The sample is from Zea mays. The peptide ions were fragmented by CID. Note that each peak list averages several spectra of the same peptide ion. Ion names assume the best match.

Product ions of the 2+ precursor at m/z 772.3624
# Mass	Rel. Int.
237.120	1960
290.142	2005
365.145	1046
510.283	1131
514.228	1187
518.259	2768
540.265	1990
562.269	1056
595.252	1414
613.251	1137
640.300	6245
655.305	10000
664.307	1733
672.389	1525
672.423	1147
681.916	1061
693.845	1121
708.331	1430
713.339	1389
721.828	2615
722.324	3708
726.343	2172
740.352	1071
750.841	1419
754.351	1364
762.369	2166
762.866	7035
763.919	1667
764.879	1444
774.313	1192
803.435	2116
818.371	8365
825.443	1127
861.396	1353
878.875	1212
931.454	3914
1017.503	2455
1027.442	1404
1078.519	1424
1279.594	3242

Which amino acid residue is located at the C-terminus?
Arginine (R).

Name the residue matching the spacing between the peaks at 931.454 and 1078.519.
Here the gap is 147.065, a match for phenylalanine (F) with its residue mass of 147.068.

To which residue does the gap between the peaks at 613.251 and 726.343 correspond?
The peaks are 113.092 apart, matching leucine or isoleucine (L/I) with residue mass 113.084.

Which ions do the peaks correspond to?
[(290.142, "y2"), (518.259, "y4"), (655.305, "y5"), (818.371, "y6"), (931.454, "y7"), (1078.519, "y8"), (1279.594, "y11"), (640.300, "y11 2+"), (721.828, "y12 2+"), (613.251, "b6"), (726.343, "b7"), (595.252, "b6-H2O"), (708.331, "b7-H2O"), (237.120, "a2"), (365.145, "internal-YGGS"), (722.324, "y12 2+ isotope")]

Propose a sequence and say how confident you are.
TYGGSFLYHLDDR
How sure: confident, 99%

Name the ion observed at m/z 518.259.
At m/z 518.259: y4, corresponding to the last 4 residues (LDDR), charge 1+.

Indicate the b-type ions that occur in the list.
b6 and b7.